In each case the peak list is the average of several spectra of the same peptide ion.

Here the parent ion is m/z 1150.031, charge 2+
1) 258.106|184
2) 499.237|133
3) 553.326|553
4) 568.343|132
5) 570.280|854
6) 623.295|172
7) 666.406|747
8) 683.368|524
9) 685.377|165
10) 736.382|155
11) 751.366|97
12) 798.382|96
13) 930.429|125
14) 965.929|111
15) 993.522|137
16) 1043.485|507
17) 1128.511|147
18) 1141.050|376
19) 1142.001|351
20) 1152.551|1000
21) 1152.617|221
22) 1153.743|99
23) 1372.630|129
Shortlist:
1. GEALQAIDMNQDNYIEEAFK - 0.90
Elemental formula: C99H151N25O36S
Monoisotopic mass: 2298.0474 Da
Share of listed intensity explained: 40%
Assignments:
1) 258.106|184 b3
2) 499.237|133 b5
3) 553.326|553 n/a
4) 568.343|132 n/a
5) 570.280|854 b6
6) 623.295|172 y5
7) 666.406|747 n/a
8) 683.368|524 b7
9) 685.377|165 n/a
10) 736.382|155 y6
11) 751.366|97 n/a
12) 798.382|96 b8
13) 930.429|125 n/a
14) 965.929|111 n/a
15) 993.522|137 n/a
16) 1043.485|507 b10
17) 1128.511|147 y9
18) 1141.050|376 n/a
19) 1142.001|351 n/a
20) 1152.551|1000 n/a
21) 1152.617|221 n/a
22) 1153.743|99 n/a
23) 1372.630|129 n/a

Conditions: organism=Zea mays. The technique used to fragment the peptides was CID.